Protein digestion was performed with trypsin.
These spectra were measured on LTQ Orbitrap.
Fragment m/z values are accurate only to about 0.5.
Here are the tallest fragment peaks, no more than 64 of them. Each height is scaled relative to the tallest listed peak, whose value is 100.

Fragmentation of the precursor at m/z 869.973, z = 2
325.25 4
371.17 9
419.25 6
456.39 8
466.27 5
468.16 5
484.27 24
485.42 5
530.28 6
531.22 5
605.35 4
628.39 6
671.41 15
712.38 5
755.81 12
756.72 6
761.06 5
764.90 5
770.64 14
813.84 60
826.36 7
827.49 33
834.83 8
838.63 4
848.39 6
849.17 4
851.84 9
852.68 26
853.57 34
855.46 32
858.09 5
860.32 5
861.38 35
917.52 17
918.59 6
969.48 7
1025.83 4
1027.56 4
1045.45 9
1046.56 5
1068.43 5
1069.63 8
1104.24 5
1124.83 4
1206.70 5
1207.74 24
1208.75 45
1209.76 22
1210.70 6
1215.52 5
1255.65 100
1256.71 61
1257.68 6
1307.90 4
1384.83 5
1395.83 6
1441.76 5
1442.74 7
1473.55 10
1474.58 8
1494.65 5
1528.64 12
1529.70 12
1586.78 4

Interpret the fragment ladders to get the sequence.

The 2+ precursor at m/z 869.973 corresponds to a neutral mass of 1737.931 Da.

The y ions, taken from the C-terminus, build up from water plus a proton (19.018):
y? 671.41: +652.39 = residues not identified by this step
y? 770.64: +99.23 = V
y? 917.52: +146.88 = F
y? 1045.45: +127.93 = K/Q
y? 1255.65: +210.20 = a gap that may be L/I + P (this step gives no order)
y? 1384.83: +129.18 = E
y? 1441.76: +56.93 = G
y? 1528.64: +86.88 = S
The last y ion falls 210.30 short of MH+, which corresponds to a gap that may be L/I + P (this step gives no order)

From a start of one proton (1.007), the b ions read from the N-terminal end:
b? 484.27: +483.26 = residues not identified by this step
b? 969.48: +485.21 = residues not identified by this step
b? 1068.43: +98.95 = V
b? 1215.52: +147.09 = F
b? 1473.55: +258.03 = perhaps E + E
b? 1586.78: +113.23 = L/I
Delta (MH+ - H2O - last b): 134.15 = residues not identified by this step

So far the sequence reads {210.30}SGE{210.20}(K/Q)FVF{258.03}L{134.15}, with masses in place of the unread parts. L stands for leucine or isoleucine, which have the same mass.

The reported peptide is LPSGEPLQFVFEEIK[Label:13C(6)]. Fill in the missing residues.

210.30: LP, 210.137 by calculation
210.20: PL, 210.137 by calculation
258.03: EE, 258.085 by calculation
134.15: K[Label:13C(6)], 134.115 by calculation
Calculated mass 1737.928 Da; observed 1737.931 Da.

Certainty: 0.99
Marked peaks: y10 1255.65, y10 isotope 1256.71, y14 2+ 813.84, parent-H2O 2+ 861.38, b5 484.27, y7 917.52, y5 671.41, y6 770.64, y13 1528.64, y13-H2O 2+ 755.81, y13 isotope 1529.70, b13 1473.55, y8 1045.45, b13 isotope 1474.58, a5 456.39, b9 969.48, y7 isotope 918.59, y10 2+ 628.39, y13 2+ 764.90, b11 1215.52, b5 isotope 485.42, b5-H2O 466.27, y12 1441.76, y11 1384.83, b10 1068.43, y8 isotope 1046.56, y8-H2O 1027.56, b14 1586.78